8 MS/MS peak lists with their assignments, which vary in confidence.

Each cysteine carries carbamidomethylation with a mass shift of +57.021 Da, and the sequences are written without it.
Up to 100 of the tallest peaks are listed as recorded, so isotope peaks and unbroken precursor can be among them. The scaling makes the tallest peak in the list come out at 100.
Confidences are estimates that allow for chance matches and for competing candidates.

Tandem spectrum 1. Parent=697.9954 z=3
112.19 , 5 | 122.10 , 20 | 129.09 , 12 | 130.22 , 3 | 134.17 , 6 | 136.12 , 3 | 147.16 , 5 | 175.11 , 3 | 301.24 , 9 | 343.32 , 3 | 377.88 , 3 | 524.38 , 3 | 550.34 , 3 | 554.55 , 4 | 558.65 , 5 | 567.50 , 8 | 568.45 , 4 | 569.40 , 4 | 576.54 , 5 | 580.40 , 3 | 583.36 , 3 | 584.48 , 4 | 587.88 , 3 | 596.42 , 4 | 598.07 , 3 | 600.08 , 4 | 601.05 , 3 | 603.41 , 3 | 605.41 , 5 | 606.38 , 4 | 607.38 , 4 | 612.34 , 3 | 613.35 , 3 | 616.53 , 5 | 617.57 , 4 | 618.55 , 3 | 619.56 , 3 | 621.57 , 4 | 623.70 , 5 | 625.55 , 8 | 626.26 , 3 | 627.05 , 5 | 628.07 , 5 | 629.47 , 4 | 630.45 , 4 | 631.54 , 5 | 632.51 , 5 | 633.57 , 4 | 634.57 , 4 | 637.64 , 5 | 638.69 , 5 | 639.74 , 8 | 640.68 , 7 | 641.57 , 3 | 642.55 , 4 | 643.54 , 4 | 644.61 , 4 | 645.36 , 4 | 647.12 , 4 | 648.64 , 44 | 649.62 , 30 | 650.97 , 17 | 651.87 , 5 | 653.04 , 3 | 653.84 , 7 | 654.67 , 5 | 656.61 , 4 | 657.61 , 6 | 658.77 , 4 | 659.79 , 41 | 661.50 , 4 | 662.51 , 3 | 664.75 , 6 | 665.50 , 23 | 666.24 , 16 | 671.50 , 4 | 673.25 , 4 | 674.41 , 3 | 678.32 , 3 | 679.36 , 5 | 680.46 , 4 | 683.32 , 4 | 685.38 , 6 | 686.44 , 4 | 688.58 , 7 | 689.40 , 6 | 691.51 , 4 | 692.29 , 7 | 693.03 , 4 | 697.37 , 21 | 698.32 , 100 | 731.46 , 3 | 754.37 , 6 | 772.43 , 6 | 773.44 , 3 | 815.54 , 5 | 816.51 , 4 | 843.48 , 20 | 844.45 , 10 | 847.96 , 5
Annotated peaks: y1 +K at 147.16; y3 +PG at 301.24; y6 +PTS(ph) at 666.24; y11++ at 625.55; b6 at 685.38; b6++ at 343.32; b7 +S at 772.43; b8 +A at 843.48; b7-H2O at 754.37; precursor-H3PO4+++ at 665.50; b7 iso1 at 773.44; b8 iso1 at 844.45
Leading candidate: RVGEQDSAPTQEKPTS(ph)PGK (confidence 85%) / RVGEQDSAPTQEKPT(ph)SPGK (confidence 5%)
Localization is not certain.
Measured neutral mass: 2090.964 Da
Stretches of unproven order: R1-D6, P9-K13, P14-S16, P17-G18

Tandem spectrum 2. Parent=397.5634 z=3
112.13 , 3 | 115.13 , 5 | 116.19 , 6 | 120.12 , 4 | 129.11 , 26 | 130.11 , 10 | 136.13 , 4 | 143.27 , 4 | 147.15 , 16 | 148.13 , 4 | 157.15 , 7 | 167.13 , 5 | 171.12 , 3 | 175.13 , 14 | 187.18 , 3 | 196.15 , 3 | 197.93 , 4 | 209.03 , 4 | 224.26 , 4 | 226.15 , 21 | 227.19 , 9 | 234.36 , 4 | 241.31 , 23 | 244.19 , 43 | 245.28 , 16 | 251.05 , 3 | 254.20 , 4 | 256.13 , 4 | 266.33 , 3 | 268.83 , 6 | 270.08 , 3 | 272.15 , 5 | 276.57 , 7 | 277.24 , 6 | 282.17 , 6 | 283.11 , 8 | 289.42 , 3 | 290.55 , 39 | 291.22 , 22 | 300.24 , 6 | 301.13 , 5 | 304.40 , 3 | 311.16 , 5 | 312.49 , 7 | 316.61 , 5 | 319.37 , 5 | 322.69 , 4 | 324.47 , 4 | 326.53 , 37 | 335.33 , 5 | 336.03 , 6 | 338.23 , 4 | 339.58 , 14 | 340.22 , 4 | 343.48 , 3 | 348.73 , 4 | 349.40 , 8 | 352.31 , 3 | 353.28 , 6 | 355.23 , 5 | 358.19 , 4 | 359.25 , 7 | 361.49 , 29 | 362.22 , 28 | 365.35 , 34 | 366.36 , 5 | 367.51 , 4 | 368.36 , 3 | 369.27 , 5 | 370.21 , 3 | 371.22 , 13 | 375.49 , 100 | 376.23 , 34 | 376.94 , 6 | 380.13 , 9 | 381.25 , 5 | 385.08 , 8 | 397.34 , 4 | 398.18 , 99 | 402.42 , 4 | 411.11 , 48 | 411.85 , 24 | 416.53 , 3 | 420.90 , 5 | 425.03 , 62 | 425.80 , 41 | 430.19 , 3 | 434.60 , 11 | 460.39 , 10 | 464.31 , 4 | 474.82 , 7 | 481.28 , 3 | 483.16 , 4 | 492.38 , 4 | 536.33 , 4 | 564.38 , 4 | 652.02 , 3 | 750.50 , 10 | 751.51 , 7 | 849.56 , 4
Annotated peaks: y1 +K at 147.15; y2 +P at 244.19; b6++ at 375.49; b7++ +V at 425.03; y2-H2O at 226.15; b4-H3PO4 at 481.28; b4-H3PO4++ at 241.31; b6-H3PO4++ at 326.53; b7-H3PO4 at 750.50; b7-H3PO4++ at 376.23; b8-H3PO4 at 849.56; a1 or y1-H2O at 129.11; b4++ or b5-H3PO4++ at 290.55; b5++ or y9-H2O+++ at 339.58; precursor-H3PO4+++ at 365.35
Leading candidate: RRVS(ph)VAVVPK (confidence 99%)
Measured neutral mass: 1189.668 Da
Stretches of unproven order: R1-A6

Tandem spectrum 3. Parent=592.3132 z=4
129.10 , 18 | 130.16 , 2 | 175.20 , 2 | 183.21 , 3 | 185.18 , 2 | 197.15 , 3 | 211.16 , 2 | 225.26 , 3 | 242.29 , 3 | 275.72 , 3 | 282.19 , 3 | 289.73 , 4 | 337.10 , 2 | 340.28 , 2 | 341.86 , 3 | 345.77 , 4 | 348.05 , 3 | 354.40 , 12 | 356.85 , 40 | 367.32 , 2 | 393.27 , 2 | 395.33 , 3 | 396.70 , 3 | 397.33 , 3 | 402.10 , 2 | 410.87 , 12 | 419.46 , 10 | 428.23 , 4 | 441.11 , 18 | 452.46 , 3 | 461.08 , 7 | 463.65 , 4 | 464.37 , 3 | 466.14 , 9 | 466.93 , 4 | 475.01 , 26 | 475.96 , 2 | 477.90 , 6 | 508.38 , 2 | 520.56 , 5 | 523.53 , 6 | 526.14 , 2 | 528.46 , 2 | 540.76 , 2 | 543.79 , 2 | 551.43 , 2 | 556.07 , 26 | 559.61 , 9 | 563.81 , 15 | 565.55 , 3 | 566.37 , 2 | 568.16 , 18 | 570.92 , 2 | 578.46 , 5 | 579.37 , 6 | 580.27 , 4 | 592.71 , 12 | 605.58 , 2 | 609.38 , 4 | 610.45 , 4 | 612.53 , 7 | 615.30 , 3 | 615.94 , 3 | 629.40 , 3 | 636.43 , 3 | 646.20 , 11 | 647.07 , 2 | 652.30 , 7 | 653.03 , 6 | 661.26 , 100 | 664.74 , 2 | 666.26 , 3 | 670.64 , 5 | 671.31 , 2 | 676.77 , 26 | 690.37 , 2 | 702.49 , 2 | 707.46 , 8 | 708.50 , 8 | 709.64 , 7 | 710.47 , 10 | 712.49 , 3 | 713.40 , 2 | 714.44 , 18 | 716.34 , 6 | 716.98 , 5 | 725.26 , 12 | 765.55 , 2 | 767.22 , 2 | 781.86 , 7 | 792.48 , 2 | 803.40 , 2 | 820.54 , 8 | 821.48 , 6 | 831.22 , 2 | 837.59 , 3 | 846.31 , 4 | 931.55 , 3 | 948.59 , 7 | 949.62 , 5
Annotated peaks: y11++ at 661.26; b2 +KL at 242.29; b6 at 578.46; b7 +E at 707.46; b7++ at 354.40; b8 +L at 820.54; b9 +Q at 948.59; b9++ at 475.01; y4-H3PO4 at 428.23; y6-H3PO4++ at 356.85; y10-H3PO4++ at 556.07; y13-H3PO4++ at 725.26; b8++ or b12+++ at 410.87; precursor-H3PO4++++ at 568.16; b9 iso1 at 949.62
Leading candidate: KLAAGHELQPLAIVDQRPSS(ph)R (confidence 60%) / KLAAGHELQPLAIVDQRPS(ph)SR (confidence 35%)
Localization is not certain.
Measured neutral mass: 2365.224 Da

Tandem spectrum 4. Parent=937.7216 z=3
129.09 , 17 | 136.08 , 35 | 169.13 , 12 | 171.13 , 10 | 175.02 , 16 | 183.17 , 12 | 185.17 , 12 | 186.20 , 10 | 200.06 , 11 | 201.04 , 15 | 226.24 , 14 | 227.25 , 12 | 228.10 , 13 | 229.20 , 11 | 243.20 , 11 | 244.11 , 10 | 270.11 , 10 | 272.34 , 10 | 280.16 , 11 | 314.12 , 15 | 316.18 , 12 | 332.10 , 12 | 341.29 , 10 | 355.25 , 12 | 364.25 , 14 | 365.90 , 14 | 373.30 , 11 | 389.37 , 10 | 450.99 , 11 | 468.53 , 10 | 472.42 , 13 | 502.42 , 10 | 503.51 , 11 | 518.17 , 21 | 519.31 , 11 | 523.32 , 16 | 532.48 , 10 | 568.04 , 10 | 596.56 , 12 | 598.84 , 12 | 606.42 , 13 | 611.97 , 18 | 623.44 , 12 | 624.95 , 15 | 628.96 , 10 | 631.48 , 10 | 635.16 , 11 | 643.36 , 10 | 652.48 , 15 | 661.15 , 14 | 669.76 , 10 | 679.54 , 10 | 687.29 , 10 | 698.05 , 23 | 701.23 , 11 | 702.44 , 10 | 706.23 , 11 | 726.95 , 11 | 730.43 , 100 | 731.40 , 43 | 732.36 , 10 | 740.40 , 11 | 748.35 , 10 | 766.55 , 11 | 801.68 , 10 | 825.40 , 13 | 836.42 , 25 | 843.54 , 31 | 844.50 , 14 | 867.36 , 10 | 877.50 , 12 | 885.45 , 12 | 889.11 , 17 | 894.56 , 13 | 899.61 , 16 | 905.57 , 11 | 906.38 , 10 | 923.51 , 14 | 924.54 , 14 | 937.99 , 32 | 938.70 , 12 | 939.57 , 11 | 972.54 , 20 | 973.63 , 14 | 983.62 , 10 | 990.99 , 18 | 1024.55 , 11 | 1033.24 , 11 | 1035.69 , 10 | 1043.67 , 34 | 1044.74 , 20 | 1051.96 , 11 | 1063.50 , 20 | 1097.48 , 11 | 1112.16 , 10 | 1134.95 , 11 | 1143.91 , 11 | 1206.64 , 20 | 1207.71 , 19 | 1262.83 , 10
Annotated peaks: y3 +TLR at 389.37; y6 +PDE at 730.43; y6++ at 365.90; y7 +I at 843.54; y8 +E at 972.54; y9 +A at 1043.67; y10 +Y at 1206.64; b9-H3PO4++ at 532.48; imm(Y) at 136.08; y6 iso1 at 731.40; y7 iso1 at 844.50; y8 iso1 at 973.63; y9 iso1 at 1044.74; y10 iso1 at 1207.71
Leading candidate: S(ph)HLS(ph)ESCSIESDIYAEIPDETLR (confidence 25%) / S(ph)HLSESCSIES(ph)DIYAEIPDETLR (confidence 20%) / S(ph)HLSESCS(ph)IESDIYAEIPDETLR (confidence 20%) / S(ph)HLSES(ph)CSIESDIYAEIPDETLR (confidence 10%)
Localization is not certain.
Measured neutral mass: 2810.143 Da

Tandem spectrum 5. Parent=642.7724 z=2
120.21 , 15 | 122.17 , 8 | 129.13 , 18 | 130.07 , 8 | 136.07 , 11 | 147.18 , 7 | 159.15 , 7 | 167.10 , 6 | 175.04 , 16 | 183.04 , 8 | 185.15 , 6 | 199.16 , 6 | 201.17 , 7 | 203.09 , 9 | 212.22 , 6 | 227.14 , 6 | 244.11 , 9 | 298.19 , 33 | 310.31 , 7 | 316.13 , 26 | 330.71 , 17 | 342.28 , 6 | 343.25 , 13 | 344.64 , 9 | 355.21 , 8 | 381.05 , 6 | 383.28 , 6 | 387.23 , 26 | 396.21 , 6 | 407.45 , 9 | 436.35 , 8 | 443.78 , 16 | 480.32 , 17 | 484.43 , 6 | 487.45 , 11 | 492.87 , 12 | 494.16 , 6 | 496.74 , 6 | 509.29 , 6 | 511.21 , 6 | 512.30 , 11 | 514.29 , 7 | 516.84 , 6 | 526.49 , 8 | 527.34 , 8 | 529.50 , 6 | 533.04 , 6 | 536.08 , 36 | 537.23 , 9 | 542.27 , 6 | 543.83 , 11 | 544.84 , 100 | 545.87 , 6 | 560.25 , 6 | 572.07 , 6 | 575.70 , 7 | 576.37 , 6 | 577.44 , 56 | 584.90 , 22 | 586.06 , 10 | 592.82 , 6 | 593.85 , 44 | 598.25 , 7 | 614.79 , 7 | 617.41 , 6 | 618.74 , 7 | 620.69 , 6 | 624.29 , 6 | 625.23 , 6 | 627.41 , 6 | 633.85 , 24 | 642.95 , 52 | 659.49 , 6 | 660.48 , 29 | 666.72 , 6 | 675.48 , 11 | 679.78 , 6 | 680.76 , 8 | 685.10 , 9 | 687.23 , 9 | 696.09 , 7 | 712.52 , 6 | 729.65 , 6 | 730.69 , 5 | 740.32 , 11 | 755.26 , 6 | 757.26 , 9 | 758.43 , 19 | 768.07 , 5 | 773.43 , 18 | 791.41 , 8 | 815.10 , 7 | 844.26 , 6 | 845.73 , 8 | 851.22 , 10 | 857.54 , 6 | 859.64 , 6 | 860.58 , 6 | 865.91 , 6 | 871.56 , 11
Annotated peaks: y5 at 675.48; b2 +DS at 203.09; b3 +L at 316.13; b7 at 844.26; y2-H3PO4 at 244.11; y3-H3PO4 at 343.25; y4-H3PO4 at 480.32; y4-H2O at 560.25; y5-H3PO4 at 577.44; y6-H3PO4 at 758.43; y7-H3PO4 at 871.56; y9-H3PO4++ at 536.08; b2-H2O at 185.15; b3-H2O at 298.19; b5-H3PO4 at 512.30; y1 or a2 at 175.04; precursor-H3PO4++ at 593.85; precursor-H2O++ at 633.85
Leading candidate: DSLIT(ph)PHVS(ph)R (confidence 99%)
Measured neutral mass: 1283.530 Da
Stretches of unproven order: D1-S2, I4-T5, P6-H7, V8-R10

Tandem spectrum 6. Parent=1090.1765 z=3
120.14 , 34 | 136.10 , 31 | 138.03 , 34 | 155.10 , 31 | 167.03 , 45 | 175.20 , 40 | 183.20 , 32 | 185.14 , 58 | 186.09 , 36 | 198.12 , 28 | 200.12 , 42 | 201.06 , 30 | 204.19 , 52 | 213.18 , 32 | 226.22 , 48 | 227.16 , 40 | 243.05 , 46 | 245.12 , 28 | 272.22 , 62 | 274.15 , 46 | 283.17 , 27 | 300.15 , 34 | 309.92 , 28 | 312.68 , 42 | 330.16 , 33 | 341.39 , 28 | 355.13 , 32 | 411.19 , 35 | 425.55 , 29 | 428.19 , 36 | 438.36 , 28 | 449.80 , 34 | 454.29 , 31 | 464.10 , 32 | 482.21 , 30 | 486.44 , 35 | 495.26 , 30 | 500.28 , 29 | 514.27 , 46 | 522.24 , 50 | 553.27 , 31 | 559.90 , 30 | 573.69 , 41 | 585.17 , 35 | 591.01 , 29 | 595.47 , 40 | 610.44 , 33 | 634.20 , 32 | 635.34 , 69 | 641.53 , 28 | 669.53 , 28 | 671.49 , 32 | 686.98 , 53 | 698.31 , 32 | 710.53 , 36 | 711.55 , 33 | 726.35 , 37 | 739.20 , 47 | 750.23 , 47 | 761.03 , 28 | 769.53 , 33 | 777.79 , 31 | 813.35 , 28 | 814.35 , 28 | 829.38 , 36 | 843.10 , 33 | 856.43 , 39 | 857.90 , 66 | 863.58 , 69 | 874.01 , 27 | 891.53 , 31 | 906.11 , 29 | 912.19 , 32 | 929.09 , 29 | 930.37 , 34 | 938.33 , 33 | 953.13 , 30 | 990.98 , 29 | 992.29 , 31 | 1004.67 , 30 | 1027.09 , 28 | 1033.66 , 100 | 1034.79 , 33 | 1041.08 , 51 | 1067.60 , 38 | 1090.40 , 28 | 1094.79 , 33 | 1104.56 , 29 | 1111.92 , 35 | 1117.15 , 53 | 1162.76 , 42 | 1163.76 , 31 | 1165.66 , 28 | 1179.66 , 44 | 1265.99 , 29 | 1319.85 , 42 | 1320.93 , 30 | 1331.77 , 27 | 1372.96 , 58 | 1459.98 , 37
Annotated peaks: nothing assigned
Leading candidate: unassigned
Measured neutral mass: 3267.508 Da

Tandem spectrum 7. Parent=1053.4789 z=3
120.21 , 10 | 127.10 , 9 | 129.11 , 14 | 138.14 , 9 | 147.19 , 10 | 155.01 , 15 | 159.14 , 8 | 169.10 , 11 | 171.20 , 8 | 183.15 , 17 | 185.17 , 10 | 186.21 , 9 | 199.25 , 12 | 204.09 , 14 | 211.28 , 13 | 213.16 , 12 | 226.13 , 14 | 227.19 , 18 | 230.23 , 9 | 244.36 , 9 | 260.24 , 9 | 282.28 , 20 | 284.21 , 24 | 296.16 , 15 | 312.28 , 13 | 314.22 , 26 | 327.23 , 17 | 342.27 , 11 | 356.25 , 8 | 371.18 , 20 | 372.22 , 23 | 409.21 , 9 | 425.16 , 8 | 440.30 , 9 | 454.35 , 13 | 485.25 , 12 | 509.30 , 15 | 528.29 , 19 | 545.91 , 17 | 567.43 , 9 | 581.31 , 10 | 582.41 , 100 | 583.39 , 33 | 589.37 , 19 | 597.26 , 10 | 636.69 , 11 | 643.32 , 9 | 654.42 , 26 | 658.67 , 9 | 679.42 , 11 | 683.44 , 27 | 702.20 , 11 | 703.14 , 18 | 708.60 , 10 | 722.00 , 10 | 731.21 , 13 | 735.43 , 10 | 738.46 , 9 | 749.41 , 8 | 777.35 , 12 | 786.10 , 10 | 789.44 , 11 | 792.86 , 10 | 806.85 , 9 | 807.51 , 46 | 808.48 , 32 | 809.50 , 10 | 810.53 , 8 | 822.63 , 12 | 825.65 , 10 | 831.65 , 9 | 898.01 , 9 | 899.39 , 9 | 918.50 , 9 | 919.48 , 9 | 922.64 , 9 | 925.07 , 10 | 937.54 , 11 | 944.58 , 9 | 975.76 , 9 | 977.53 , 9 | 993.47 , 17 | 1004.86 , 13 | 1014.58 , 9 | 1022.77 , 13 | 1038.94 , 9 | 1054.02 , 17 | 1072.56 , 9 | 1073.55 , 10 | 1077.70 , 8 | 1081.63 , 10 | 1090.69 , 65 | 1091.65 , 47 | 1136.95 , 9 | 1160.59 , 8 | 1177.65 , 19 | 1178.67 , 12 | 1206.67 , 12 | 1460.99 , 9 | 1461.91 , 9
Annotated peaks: y1 +K at 147.19; y2 +L at 260.24; y4 +PQ at 485.25; y5 +P at 582.41; y7 +PQ at 807.51; y9 +GE at 993.47; y10 +P at 1090.69; y11 +S at 1177.65; y11++ at 589.37; b6 at 777.35; y1-H2O at 129.11; y7-H2O at 789.44; y10-H2O at 1072.56; y10-NH3 at 1073.55; y11-NH3 at 1160.59; b2-H3PO4 at 183.15; b3-H3PO4 at 296.16; y5 iso1 at 583.39; y10 iso1 at 1091.65; y11 iso1 at 1178.67
Leading candidate: LS(ph)LTS(ph)DPEEGDPLALGPESPGEPQPPQLK (confidence 50%) / LSLT(ph)S(ph)DPEEGDPLALGPESPGEPQPPQLK (confidence 25%) / LS(ph)LT(ph)SDPEEGDPLALGPESPGEPQPPQLK (confidence 20%)
Localization is not certain.
Measured neutral mass: 3157.415 Da

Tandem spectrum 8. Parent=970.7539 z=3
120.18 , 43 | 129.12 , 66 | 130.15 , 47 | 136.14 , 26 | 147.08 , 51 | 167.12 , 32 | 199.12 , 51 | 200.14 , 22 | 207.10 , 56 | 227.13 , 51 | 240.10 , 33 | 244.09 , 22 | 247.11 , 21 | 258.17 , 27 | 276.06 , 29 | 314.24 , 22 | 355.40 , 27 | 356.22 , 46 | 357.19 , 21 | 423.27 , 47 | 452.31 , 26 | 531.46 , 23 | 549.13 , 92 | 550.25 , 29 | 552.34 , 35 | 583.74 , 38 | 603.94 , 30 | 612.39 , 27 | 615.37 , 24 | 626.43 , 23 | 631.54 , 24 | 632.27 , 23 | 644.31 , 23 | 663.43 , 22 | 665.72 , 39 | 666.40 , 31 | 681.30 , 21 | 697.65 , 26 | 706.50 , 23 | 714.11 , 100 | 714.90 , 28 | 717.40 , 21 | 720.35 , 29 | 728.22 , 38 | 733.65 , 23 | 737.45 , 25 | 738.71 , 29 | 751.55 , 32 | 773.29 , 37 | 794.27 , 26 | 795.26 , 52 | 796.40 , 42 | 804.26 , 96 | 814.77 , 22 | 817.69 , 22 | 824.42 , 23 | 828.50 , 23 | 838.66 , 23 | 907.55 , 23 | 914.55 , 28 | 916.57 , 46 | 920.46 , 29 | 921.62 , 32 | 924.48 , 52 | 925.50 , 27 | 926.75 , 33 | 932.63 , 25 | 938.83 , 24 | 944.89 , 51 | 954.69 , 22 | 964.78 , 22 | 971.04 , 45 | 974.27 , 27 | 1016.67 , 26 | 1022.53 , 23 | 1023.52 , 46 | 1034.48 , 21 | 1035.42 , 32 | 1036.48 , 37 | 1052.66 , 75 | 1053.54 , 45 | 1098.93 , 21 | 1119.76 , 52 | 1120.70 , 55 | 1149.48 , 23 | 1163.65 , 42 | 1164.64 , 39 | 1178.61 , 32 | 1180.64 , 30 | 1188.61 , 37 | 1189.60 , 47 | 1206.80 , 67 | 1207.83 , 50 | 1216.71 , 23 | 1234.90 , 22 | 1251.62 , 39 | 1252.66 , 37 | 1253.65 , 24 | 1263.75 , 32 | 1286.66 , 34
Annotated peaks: y1 +K at 147.08; y2 +E at 276.06; y3 +F at 423.27; y4 +E at 552.34; y5 +E at 681.30; y7 +QD at 924.48; y8 +Q at 1052.66; y9 +Q at 1180.64; y10 +A at 1251.62; y10++ at 626.43; y13++ +PEE at 804.26; y18++ at 1036.48; y1-H2O at 129.12; y2-H2O at 258.17; y5-H2O at 663.43; y8-H2O at 1034.48; b5-H3PO4 at 531.46; b8-H3PO4 at 828.50; b12-H3PO4++ at 603.94; imm(F) at 120.18; y7 iso1 at 925.50; y8 iso1 at 1053.54; y10 iso1 at 1252.66
Leading candidate: S(ph)FGTRPLSSGFSPEEAQQQDEEFEK (confidence 55%) / SFGT(ph)RPLSSGFSPEEAQQQDEEFEK (confidence 10%) / SFGTRPLS(ph)SGFSPEEAQQQDEEFEK (confidence 10%) / SFGTRPLSSGFS(ph)PEEAQQQDEEFEK (confidence 10%)
Localization is not certain.
Measured neutral mass: 2909.240 Da

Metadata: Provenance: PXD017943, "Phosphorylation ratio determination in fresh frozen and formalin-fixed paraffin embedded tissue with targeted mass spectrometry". This one is from Homo sapiens. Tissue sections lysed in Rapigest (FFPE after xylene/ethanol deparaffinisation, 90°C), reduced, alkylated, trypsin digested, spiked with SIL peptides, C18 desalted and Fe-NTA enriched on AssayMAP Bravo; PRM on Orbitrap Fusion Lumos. The mass spectrometer used for acquisition was Orbitrap Fusion Lumos. Fragment tolerance: 0.5 m/z.